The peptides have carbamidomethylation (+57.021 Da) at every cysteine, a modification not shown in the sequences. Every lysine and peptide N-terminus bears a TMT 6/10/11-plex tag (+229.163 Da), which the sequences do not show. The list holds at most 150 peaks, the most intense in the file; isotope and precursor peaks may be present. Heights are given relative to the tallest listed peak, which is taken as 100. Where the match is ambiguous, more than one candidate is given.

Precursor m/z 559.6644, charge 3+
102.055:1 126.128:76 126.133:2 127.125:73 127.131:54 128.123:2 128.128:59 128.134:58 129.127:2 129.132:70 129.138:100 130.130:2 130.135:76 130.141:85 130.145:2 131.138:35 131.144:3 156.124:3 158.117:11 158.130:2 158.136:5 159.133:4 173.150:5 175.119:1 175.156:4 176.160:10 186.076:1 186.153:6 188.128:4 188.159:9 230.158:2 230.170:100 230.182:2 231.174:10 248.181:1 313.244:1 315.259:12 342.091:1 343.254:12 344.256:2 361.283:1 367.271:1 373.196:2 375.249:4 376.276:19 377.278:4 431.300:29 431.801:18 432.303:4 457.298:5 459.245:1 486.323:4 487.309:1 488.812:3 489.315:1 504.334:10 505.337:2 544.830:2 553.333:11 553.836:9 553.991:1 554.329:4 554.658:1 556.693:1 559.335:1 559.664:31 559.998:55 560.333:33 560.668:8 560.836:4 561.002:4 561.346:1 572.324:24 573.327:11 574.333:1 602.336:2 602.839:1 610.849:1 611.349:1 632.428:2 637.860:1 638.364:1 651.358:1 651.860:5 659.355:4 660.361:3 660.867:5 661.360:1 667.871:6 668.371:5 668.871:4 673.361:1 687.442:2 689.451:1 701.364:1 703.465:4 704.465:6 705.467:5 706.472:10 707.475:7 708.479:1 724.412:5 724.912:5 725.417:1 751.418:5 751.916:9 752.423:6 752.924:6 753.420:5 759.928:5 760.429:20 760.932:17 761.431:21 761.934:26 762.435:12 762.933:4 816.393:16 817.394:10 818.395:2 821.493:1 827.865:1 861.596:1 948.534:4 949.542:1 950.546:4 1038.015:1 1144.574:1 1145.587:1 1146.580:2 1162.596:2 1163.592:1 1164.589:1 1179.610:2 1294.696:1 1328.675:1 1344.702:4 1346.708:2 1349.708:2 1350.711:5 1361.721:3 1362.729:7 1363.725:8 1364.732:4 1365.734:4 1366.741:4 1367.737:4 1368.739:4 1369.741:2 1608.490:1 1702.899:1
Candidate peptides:
- INDEDKQK, firm, 99%
Modified residues: only the fixed ones
Precursor mass error: +0.0 ppm
Matched intensity: 75%
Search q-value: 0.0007
From protein: Heat shock cognate 71 kDa protein (Hspa8, P63017)
Position in protein: 562-569
Residues whose order the peaks leave open: none
Peak annotations: 102.055 immonium E, 126.128 reporter ion, 126.133 reporter ion, 127.125 reporter ion, 127.131 reporter ion, 128.123 reporter ion, 128.128 reporter ion, 128.134 reporter ion, 129.127 reporter ion, 129.132 reporter ion, 129.138 reporter ion, 130.130 reporter ion, 130.135 reporter ion, 130.141 reporter ion, 130.145 reporter ion, 131.138 reporter ion, 131.144 reporter ion, 230.170 whole tag, 231.174 whole tag M+1, 315.259 a1, 343.254 b1, 344.256 b1 M+1, 376.276 y1, 377.278 y1 M+1, 431.300 y3++, 431.801 y3++ M+1, 432.303 y3++ M+2, 457.298 b2, 486.323 y2-H2O, 487.309 y2-NH3, 488.812 y4++, 489.315 y4++ M+1, 504.334 y2, 505.337 y2 M+1, 553.333 y5++, 553.836 y5++ M+1, 553.991 prec-NH3+++, 559.664 prec+++, 559.998 prec+++ M+1, 560.333 prec+++ M+2, 560.668 prec+++ M+3, 572.324 b3, 573.327 b3 M+1, 574.333 b3 M+2, 602.336 y6-NH3++, 602.839 y6-NH3++ M+1, 610.849 y6++, 611.349 y6++ M+1, 651.358 b7++, 659.355 y7-NH3++, 667.871 y7++, 668.371 y7++ M+1, 668.871 y7++ M+2, 701.364 b4, 816.393 b5, 817.394 b5 M+1, 818.395 b5 M+2, 861.596 y3

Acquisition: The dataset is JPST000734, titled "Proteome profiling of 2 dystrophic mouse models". The sample was prepared from Mus musculus. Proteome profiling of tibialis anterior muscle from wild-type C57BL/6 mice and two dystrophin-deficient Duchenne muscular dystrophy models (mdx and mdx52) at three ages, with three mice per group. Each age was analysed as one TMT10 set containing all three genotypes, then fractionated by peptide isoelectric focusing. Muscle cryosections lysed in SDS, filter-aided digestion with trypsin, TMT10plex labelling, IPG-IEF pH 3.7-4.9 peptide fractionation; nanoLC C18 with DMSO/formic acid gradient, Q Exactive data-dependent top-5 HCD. Sample conditions: strain: C57BL/6 background; material: tibialis anterior muscle; health: mixed: healthy and Duchenne muscular dystrophy models; multiplexed genotypes: wild type, mdx, mdx52 (3 mice each); fraction: IEF fraction 56. Protein digestion was performed with trypsin. Fragmentation by HCD; spectra measured on Q Exactive.